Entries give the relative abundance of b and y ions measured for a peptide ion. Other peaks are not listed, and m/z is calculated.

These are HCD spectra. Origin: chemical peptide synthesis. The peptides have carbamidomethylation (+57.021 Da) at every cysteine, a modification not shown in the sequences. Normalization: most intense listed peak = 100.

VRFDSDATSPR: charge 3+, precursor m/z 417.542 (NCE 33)
136.589 2 y2++
175.119 28 y1
256.177 11 b2
259.640 3 b4++
272.172 42 y2
359.204 59 y3
360.669 2 b6++
403.245 4 b3
460.251 76 y4
518.272 46 b4
531.289 29 y5
605.304 17 b5
646.315 6 y6
720.331 100 b6
791.368 13 b7
848.374 2 y8

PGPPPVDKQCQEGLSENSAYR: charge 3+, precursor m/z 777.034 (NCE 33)
155.081 73 b2
175.119 31 y1
252.134 18 b3
349.187 24 b4
409.219 18 y3
496.251 9 y4
610.294 21 y5
660.335 14 b7
739.337 18 y6
826.369 58 y7
835.384 16 y14++
939.453 18 y8
990.958 51 y17++
996.460 55 b19++
996.474 55 y9
1039.484 100 y18++
1116.521 16 y20++
1125.517 36 y10
1253.576 9 y11
1413.606 11 y12
1541.665 9 y13

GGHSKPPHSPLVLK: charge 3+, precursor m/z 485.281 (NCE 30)
147.113 100 y1
252.109 42 b3
260.197 36 y2
282.648 10 b6++
339.141 19 b4
359.265 9 y3
397.250 19 y7++
399.704 23 b8++
443.220 26 b9++
445.777 7 y8++
467.236 23 b5
491.746 8 b10++
494.303 62 y9++
548.288 59 b11++
558.350 13 y10++
569.402 24 y5
597.823 71 b12++
601.866 30 y11++
654.365 17 b13++
656.434 28 y6
793.493 12 y7
885.433 9 b9

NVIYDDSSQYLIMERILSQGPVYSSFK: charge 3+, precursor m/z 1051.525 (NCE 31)
147.113 9 y1
214.119 100 b2
294.181 8 y2
327.203 36 b3
381.213 10 y3
468.245 11 y4
631.309 12 y5
827.430 8 y7
871.451 9 y15++
884.451 15 y8
927.993 6 y16++
984.535 4 y17++
1012.510 5 y9
1066.066 4 y18++
1099.542 10 y10
1212.626 5 y11
1217.128 6 y21++
1274.641 8 y22++
1332.155 9 y23++
1413.686 13 y24++

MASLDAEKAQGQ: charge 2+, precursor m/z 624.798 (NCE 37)
147.076 31 y1
203.085 100 b2
204.098 36 y2
290.117 80 b3
332.156 11 y3
403.194 11 y4
403.201 11 b4
459.223 1 b9++
518.228 4 b5
523.253 1 b10++
531.289 56 y5
551.763 1 b11++
559.278 1 y11++
589.265 2 b6
660.331 24 y6
718.308 3 b7
731.368 31 y7
846.395 42 y8
846.403 42 b8
917.440 5 b9
959.479 7 y9
1045.498 2 b10
1046.511 11 y10
1117.548 4 y11

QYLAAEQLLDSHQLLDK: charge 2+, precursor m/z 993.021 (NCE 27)
147.113 12 y1
262.140 31 y2
292.129 62 b2
375.224 30 y3
405.213 65 b3
476.250 27 b4
488.308 31 y4
547.287 12 b5
616.366 21 y5
676.330 25 b6
719.880 14 y12++
753.425 20 y6
755.399 26 y13++
790.918 43 y14++
804.389 19 b7
840.457 71 y7
847.460 64 y15++
917.473 23 b8
919.968 20 b16++
928.991 20 y16++
955.484 85 y8
1030.557 7 b9
1068.568 100 y9
1145.584 7 b10
1181.652 64 y10
1309.711 54 y11
1369.675 6 b12
1438.754 71 y12
1497.733 14 b13
1509.791 71 y13
1580.828 65 y14
1610.817 12 b14
1693.912 25 y15
1723.901 10 b15

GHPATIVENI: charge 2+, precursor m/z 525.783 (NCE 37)
132.102 54 y1
195.088 95 b2
246.145 44 y2
292.140 13 b3
363.178 32 b4
464.225 63 b5
577.309 100 b6
676.378 66 b7
805.420 32 b8
919.463 9 b9

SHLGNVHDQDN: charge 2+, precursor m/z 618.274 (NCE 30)
133.061 2 y1
225.098 100 b2
338.182 31 b3
373.191 2 b7++
376.146 3 y3
395.204 2 b4
430.704 8 b8++
491.173 2 y4
494.733 11 b9++
509.247 5 b5
552.247 19 b10++
574.758 7 y10++
608.315 9 b6
628.232 15 y5
727.301 3 y6
745.374 9 b7
841.344 4 y7
860.401 6 b8
898.365 29 y8
1011.449 35 y9

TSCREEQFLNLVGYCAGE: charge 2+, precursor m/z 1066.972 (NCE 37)
148.060 11 y1
205.082 20 y2
436.150 79 y4
633.283 36 b10++
634.261 11 b5
689.825 47 b11++
763.304 55 b6
891.362 62 b7
1038.431 45 b8
1151.515 52 b9
1265.558 100 b10
1378.642 63 b11
1477.710 20 b12

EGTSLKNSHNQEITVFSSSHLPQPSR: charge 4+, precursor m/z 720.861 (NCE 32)
175.119 8 y1
187.071 5 b2
262.151 1 y2
288.119 2 b3
292.661 4 y5++
359.204 12 y3
375.151 1 b4
417.733 2 y7++
461.249 3 y8++
477.736 3 b9++
487.262 3 y4
488.235 1 b5
504.765 3 y9++
534.757 6 b10++
548.281 3 y10++
584.315 100 y5
598.786 7 b11++
616.330 1 b6
621.815 7 y11++
663.308 10 b12++
671.349 6 y12++
697.399 18 y6
717.691 2 y19+++
719.850 6 b13++
721.873 22 y13++
728.682 3 b20+++
730.373 2 b7
755.705 2 y20+++
766.377 2 b21+++
770.374 5 b14++
778.415 6 y14++
798.403 3 y21+++
798.728 2 b22+++
817.405 3 b8
819.908 4 b15++
834.458 6 y7
842.936 4 y15++
893.442 2 b16++
906.966 2 y16++
921.490 3 y8
954.464 3 b9
1008.522 3 y9
1095.554 4 y10
1242.623 4 y11
1442.739 1 y13